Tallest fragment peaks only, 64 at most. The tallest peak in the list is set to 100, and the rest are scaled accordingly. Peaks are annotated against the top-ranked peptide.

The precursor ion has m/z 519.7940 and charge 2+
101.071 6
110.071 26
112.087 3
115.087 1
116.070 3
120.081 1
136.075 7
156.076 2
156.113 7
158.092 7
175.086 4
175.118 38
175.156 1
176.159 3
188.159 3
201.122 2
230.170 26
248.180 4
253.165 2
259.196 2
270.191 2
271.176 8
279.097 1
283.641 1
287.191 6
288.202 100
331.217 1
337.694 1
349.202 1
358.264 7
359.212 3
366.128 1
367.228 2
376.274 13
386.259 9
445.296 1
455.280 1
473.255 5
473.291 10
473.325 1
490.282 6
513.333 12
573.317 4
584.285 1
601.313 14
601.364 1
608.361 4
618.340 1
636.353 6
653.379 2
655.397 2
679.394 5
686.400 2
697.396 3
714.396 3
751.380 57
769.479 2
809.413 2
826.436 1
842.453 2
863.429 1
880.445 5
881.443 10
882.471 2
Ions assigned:
ion	m/z
y1 +R	175.118
y2 +I	288.202
b1 +[TMT6plex]-G	287.191
b2 +V	386.259
b3 +S	473.291
b4 +Y	636.353
b5 +D	751.380
y1-NH3	158.092
y2-H2O	270.191
y2-NH3	271.176
b3-H2O	455.280
b4-H2O	618.340
a1	259.196
a2	358.264
a3	445.296
a4	608.361
internal YD	279.097
internal SYD	366.128
immonium R-NH3	112.087
immonium Y	136.075
tag ion	230.170
Best hit: [TMT6plex]-GVSYDIR (secure)
Chemical formula: C43[13C]4H76N11[15N]O14
Calculated monoisotopic mass: 1037.5708 Da
Mass error: +2.5 ppm
Measured neutral mass: 1037.573 Da
Order taken from the database: none

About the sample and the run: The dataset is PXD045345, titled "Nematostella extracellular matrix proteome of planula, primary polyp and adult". Sample organism: Nematostella vectensis. Sample details: material: decellularized mesoglea (extracellular matrix). Peptides were produced with trypsin as the protease. Data were collected on Q Exactive.